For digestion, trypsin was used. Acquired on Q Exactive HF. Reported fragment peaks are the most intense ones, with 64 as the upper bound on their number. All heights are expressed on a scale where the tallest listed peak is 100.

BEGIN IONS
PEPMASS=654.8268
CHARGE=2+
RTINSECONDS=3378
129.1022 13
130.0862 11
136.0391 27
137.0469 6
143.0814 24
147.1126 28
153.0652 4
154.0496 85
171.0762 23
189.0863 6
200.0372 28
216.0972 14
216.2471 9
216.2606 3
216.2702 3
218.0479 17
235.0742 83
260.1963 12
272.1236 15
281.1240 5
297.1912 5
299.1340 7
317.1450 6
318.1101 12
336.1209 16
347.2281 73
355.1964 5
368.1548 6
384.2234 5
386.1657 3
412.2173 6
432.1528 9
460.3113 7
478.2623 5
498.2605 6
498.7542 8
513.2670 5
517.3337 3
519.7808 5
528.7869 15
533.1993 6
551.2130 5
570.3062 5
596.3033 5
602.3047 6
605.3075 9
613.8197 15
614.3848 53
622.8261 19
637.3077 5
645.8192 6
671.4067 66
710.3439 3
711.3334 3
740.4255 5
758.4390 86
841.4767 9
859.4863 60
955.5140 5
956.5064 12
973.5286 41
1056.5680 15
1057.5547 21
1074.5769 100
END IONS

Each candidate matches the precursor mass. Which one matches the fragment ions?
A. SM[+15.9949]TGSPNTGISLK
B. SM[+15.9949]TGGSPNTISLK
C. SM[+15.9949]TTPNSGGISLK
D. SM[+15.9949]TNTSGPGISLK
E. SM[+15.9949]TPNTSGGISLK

Which one? D, SM[+15.9949]TNTSGPGISLK. Looking at matched b and y ions, we get 9 for A, 9 for B, 9 for C, 14 for D and 9 for E.

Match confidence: almost certain, 99%
Annotation: 129.1022 y1-H2O | 130.0862 y1-NH3 | 147.1126 y1 | 171.0762 b2-CH4SO | 189.0863 int. TS | 216.0972 int. TN | 235.0742 b2 | 260.1963 y2 | 272.1236 b3-CH4SO | 299.1340 int. SGPG | 317.1450 int. TNT | 318.1101 b3-H2O | 336.1209 b3 | 347.2281 y3 | 355.1964 int. PGIS | 386.1657 b4-CH4SO | 432.1528 b4-H2O | 460.3113 y4 | 478.2623 y10-H2O(2+) | 517.3337 y5 | 528.7869 y11-H2O(2+) | 533.1993 b5-H2O | 551.2130 b5 | 602.3047 y12-H2O(2+) | 614.3848 y6 | 622.8261 prec-CH4SO(2+) | 645.8192 prec-H2O(2+) | 671.4067 y7 | 740.4255 y8-H2O | 758.4390 y8 | 841.4767 y9-H2O | 859.4863 y9 | 955.5140 y10-H2O | 956.5064 y10-NH3 | 973.5286 y10 | 1056.5680 y11-H2O | 1057.5547 y11-NH3 | 1074.5769 y11